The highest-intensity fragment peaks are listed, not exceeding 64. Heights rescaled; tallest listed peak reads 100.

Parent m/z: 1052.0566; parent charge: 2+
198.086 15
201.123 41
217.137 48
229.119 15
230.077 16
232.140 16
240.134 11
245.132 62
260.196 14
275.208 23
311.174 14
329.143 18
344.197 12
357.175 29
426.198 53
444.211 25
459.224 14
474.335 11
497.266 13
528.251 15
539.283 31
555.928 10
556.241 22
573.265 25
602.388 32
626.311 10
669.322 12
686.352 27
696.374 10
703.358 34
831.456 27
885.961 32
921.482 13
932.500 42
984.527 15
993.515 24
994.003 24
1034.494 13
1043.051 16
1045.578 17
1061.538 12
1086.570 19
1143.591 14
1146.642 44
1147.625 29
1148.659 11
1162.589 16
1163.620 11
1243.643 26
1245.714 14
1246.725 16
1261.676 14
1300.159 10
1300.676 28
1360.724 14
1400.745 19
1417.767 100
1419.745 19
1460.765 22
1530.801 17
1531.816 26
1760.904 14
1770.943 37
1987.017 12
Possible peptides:
1. MLVDNIGDVTITNDGATILK, 0.99
PTMs: none | Precursor mass error: +2.7 ppm | Backbone bonds with an ion: 14 of 19 | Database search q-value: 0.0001 | Residues the ladder does not order: M1-L2, N13-D14, G15-A16, T17-I18, L19-K20
Explained peaks: 1417.767: y(14), 245.132: b(2), 217.137: a(2), 1146.642: y(11), 932.500: y(9), 201.123: int(VT), 602.388: y(6), 831.456: y(8), 686.352: b(6), 573.265: b(5), 556.241: b(5)-NH3, 1400.745: y(14)-NH3, 329.143: int(VDN), 1045.578: y(10), 1246.725: y(12) isotope, 230.077: int(DN), 1043.051: p-H2O(2+), 1360.724: y(13), 459.224: b(4), 260.196: y(2), 1245.714: y(12), 921.482: y(18)-NH3(2+), 669.322: b(6)-NH3, 344.197: b(3), 474.335: y(4)
Probable co-eluting peptide: DIQSLLSNLSVGSAPAAAAQVTTEKPSEDKK, charge 3, m/z 1052.56; its peaks: 229.119: b(2), 275.208: y(2), 357.175: b(3), 444.211: b(4), 703.358: y(6), 984.527: b(9), 1061.538: y(9), 1162.589: y(10)

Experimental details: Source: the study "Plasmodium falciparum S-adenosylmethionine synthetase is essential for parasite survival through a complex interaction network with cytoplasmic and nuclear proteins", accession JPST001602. Biotin labelling (50 µM); streptavidin bead enrichment; SP3 tryptic digestion; nanoLC on HSS-T3 C18 with a 40-min gradient; Orbitrap Exploris 480 positive-mode DDA Top10; label-free quantification in MaxQuant; three technical replicates. Sample conditions: organism: Plasmodium falciparum; strain: NF54; extract: streptavidin pull-down of biotinylated proteins; method: nanoLC-MS/MS Orbitrap Exploris 480 DDA positive mode. Digestion protease: trypsin. Ions fragmented via HCD.